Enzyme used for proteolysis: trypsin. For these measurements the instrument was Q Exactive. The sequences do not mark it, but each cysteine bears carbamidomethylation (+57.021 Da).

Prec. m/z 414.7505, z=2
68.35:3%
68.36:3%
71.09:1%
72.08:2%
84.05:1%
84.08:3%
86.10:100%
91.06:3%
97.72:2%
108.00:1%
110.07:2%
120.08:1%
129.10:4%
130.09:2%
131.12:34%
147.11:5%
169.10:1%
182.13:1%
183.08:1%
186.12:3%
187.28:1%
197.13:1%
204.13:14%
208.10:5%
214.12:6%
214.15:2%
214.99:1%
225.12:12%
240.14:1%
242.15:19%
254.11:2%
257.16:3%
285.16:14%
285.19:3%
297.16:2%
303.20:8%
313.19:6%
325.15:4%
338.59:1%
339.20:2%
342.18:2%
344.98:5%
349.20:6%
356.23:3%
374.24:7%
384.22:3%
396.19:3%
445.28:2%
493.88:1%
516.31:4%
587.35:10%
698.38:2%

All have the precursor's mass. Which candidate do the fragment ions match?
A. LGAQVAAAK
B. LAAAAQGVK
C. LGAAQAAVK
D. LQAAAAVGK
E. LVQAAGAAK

LQAAAAVGK, candidate D. Matched fragment ions of the b and y series: 3 for A, 2 for B, 5 for C, 10 for D and 1 for E.

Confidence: 0.99
Peak identities:
  86.10 Imm-L/I
  242.15 b_2
  285.16 int. AAAA
  204.13 y_2
  225.12 b_2-NH3
  587.35 y_7
  303.20 y_3
  374.24 y_4
  214.12 int. AAA
  313.19 b_3
  147.11 y_1
  129.10 y_1-H2O
  516.31 y_6
  186.12 y_2-H2O
  84.08 Imm-K-NH3
  285.19 a_3
  384.22 b_4
  356.23 y_4-H2O
  445.28 y_5
  72.08 Imm-V
  342.18 int. QAAA
  130.09 y_1-NH3
  698.38 y_8-NH3
  214.15 a_2
  84.05 Imm-Q-NH3